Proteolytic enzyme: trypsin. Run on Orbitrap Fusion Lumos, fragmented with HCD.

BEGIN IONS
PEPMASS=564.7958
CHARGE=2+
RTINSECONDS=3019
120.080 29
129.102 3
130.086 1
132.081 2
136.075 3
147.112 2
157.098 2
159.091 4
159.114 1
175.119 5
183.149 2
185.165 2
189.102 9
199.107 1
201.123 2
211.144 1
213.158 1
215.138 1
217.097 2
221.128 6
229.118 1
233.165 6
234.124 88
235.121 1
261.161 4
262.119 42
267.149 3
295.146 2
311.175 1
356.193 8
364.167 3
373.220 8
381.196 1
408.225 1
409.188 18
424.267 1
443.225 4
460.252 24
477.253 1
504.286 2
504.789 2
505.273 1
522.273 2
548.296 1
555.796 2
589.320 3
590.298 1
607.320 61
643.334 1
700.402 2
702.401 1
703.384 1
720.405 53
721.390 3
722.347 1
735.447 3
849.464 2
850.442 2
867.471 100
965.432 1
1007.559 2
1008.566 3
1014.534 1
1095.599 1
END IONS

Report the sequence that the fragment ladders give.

A precursor at m/z 564.7958 with charge 2+ means a neutral mass of 1127.577 Da.

y-ion ladder, read starting at the C-terminus, from H2O plus a proton (19.018):
y1 175.119: +156.101 = R
y3 373.220: +198.101 = perhaps P + T (order unknown)
y4 460.252: +87.032 = S
y5 607.320: +147.068 = F
y6 720.405: +113.085 = L/I
y7 867.471: +147.066 = F
y8 1014.534: +147.063 = F
From the last y ion to the whole peptide (MH+): 114.05 = G with the terminal +57.02

Reading from the N-terminal end, the b series starts at a proton (1.007):
b2 262.119: +261.112 = perhaps F + N (order unknown)
b3 409.188: +147.069 = F
b4 522.273: +113.085 = L/I

What the steps support is [Carbamidomethyl]-GFFLFS[198.101 Da]R; they leave the rest open. L = Leu or Ile.

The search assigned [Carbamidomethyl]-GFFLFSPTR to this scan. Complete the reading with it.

198.101 Da is PT, whose residues add up to 198.100.
The whole peptide comes to 1127.576 Da, against 1127.577 measured.

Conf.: 85%
Fragment matches: 120.080 -> Imm-F | 175.119 -> y1 | 199.107 -> internal-PT | 233.165 -> internal-FL-CO | 234.124 -> a2 | 261.161 -> internal-FL | 262.119 -> b2 | 267.149 -> internal-FF-CO | 295.146 -> internal-FF | 356.193 -> y3-NH3 | 373.220 -> y3 | 381.196 -> a3 | 409.188 -> b3 | 443.225 -> y4-NH3 | 460.252 -> y4 | 522.273 -> b4 | 555.796 -> prec-H2O²⁺ | 590.298 -> y5-NH3 | 607.320 -> y5 | 703.384 -> y6-NH3 | 720.405 -> y6 | 849.464 -> y7-H2O | 850.442 -> y7-NH3 | 867.471 -> y7 | 1014.534 -> y8